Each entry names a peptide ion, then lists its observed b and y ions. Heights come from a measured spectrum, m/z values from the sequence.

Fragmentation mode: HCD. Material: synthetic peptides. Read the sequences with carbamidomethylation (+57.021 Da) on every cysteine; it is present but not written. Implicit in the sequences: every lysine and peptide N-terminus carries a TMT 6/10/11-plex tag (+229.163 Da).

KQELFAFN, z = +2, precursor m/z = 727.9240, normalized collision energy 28
133.061 4 y1
280.129 11 y2
351.166 2 y3
479.310 18 b4++
498.235 2 y4
552.845 47 b5++
587.428 3 b1
588.363 100 b6++
661.897 97 b7++
715.487 2 b2
844.529 3 b3
957.613 4 b4
1104.682 5 b5
1175.719 6 b6

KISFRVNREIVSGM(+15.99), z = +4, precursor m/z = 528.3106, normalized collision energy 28
166.053 86 y1
223.075 37 y2
294.218 20 b1++
310.107 25 y3
364.243 19 b5+++
435.280 8 b7+++
487.314 47 b8+++
530.328 48 b9+++
568.022 15 b10+++
601.045 17 b11+++
630.056 32 b12+++
649.063 100 b13+++

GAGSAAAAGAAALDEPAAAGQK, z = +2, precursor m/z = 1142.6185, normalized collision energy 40
287.192 22 b1
358.229 18 b2
376.276 52 y1
415.250 21 b3
502.282 54 b4
504.334 18 y2
561.356 64 y3
573.319 76 b5
632.393 46 y4
644.357 100 b6
703.430 33 y5
715.394 82 b7
774.467 8 y6
785.425 2 y15++
786.431 49 b8
843.452 56 b9
871.520 74 y7
914.489 51 b10
985.526 44 b11
1000.562 24 y8
1056.564 29 b12
1115.589 14 y9
1169.648 11 b13
1228.673 8 y10
1284.675 33 b14
1299.711 8 y11
1370.748 6 y12
1413.717 14 b15
1441.785 2 y13
1498.806 5 y14
1569.843 3 y15
1581.807 4 b17
1640.880 2 y16
1652.844 2 b18

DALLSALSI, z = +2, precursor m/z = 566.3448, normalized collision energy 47
132.102 22 y1
219.134 24 y2
345.197 33 b1
416.234 69 b2
529.318 100 b3
642.402 49 b4
729.434 41 b5
800.472 8 b6

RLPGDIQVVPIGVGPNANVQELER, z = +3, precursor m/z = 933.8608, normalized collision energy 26
175.119 2 y1
304.162 1 y2
384.732 17 b5++
417.246 2 y3
505.303 13 b7++
546.288 2 y4
554.837 39 b8++
585.299 9 y10++
604.372 100 b9++
613.810 9 y11++
652.898 6 b10++
663.344 2 y12++
674.347 3 y5
691.855 5 y13++
709.440 13 b11++
737.951 13 b12++
768.457 3 b5
787.485 18 b13++
796.923 34 y15++
815.996 14 b14++
846.457 4 y16++
887.458 4 y7
921.544 1 b16++
957.062 1 b17++
958.495 2 y8
1009.599 2 b7
1108.668 4 b8
1169.591 8 y10
1207.736 16 b9
1226.612 13 y11
1325.681 2 y12
1382.702 6 y13
1417.873 1 b11
1495.786 1 y14
1573.963 2 b13
1592.839 19 y15
1630.984 1 b14
1691.907 1 y16